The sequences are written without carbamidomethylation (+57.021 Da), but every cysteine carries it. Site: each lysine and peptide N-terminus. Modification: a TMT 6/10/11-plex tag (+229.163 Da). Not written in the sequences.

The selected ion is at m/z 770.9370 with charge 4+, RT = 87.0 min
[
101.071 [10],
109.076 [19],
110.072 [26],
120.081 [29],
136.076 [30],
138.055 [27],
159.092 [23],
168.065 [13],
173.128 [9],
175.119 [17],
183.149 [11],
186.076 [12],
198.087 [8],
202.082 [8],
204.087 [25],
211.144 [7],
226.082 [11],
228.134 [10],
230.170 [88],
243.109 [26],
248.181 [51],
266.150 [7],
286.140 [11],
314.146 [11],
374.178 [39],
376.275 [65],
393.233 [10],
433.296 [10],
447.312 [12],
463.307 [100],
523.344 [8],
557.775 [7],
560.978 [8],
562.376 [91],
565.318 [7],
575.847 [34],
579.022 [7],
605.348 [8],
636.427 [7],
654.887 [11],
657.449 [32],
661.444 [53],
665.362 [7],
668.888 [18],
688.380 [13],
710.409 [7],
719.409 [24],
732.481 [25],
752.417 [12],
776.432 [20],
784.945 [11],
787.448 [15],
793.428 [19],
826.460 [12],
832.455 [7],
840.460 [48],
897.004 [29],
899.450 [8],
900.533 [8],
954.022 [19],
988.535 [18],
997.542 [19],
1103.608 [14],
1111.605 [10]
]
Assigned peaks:
ion	m/z
y2	463.307
y3	562.376
tag ion	230.170
y1	376.275
y4	661.444
b10^2+	840.460
b6^2+	575.847
imm Y	136.076
b11^2+	897.004
internal NQ	243.109
y5	732.481
b8^2+	719.409
imm W	159.092
b9^2+	776.432
b5	793.428
b13^2+	997.542
b12^2+	954.022
b7^2+	668.888
b13-H2O^2+	988.535
internal NQA	314.146
internal LN	228.134
imm Q	101.071
b1	393.233
internal NS	202.082
b3	565.318
b8-H2O^2+	710.409
Suggested sequence: YTALDKWTNQLNSLNQAVVSK 0.99
Formula: C130[13C]12H229N32[15N]3O40
Precursor mass error: -2.8 ppm
Bonds covered: 16 of 20
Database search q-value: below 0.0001
Species: Mus musculus
Order taken from the database: T2-A3, L4-D5, L14-Q16

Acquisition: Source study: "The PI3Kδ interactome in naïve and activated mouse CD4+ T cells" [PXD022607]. The biological source of the sample is Mus musculus. Sample conditions: material: CD4+ T cell blasts; extract: streptavidin affinity purification; mixed: p110δ-AviTag vs control pull-down, unstimulated vs TCR-stimulated. Proteolysis: trypsin. How were the spectra acquired? On Q Exactive Plus, using HCD.